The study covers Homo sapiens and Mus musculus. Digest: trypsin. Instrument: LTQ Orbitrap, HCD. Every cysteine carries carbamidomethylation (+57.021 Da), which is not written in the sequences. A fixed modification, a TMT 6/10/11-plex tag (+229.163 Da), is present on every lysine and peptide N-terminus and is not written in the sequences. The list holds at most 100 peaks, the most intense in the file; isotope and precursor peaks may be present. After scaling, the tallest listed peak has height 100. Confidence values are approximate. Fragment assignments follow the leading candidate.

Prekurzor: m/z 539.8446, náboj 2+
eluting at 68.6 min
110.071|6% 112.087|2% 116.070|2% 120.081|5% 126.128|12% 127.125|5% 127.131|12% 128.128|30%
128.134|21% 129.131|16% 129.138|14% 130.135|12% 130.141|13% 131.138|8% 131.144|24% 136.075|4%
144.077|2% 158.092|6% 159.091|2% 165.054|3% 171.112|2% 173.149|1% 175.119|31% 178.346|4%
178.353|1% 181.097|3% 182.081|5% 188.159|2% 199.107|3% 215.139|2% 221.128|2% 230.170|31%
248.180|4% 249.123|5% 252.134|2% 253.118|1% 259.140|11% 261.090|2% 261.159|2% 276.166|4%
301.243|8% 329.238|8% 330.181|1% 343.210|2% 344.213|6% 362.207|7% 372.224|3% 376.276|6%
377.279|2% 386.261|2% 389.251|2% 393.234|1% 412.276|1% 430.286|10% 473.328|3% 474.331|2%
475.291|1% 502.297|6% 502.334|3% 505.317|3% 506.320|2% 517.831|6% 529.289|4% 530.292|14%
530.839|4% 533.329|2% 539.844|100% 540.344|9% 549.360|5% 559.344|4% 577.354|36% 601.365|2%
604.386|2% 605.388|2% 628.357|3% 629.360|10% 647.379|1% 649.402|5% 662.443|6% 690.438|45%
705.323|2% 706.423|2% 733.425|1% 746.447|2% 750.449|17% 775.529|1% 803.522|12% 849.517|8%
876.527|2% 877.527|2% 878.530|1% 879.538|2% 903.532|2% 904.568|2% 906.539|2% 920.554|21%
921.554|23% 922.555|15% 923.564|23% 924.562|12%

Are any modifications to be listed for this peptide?
No, none.

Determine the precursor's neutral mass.
The expression (m/z − 1.00728) × 2 evaluates to 1077.675 Da.

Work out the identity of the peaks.
112.09 (immonium R-NH3), 120.08 (immonium F), 126.13 (reporter ion), 127.13 (reporter ion), 127.13 (reporter ion), 128.13 (reporter ion), 128.13 (reporter ion), 129.13 (reporter ion), 129.14 (reporter ion), 130.14 (reporter ion), 130.14 (reporter ion), 131.14 (reporter ion), 131.14 (reporter ion), 158.09 (y1-NH3), 175.12 (y1), 215.14 (internal IT), 221.13 (internal TF-CO), 230.17 (cleaved tag), 249.12 (internal TF), 259.14 (y2-NH3), 261.16 (internal FL), 276.17 (y2), 301.24 (a1), 329.24 (b1), 362.21 (internal TFL), 372.22 (y3-NH3), 389.25 (y3), 412.28 (b2-H2O), 430.29 (b2), 475.29 (internal TFLI), 502.33 (y4), 530.84 (precursor-H2O 2+), 539.84 (precursor 2+), 540.34 (precursor 2+ 13C), 549.36 (a3), 559.34 (b3-H2O), 577.35 (b3), 649.40 (y5), 662.44 (a4), 690.44 (b4), 733.43 (y6-NH3), 750.45 (y6), 775.53 (a5), 803.52 (b5), 904.57 (b6)

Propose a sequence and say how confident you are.
1. VTFLITR - 0.99

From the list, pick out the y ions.
y1, y2, y3, y4, y5 and y6.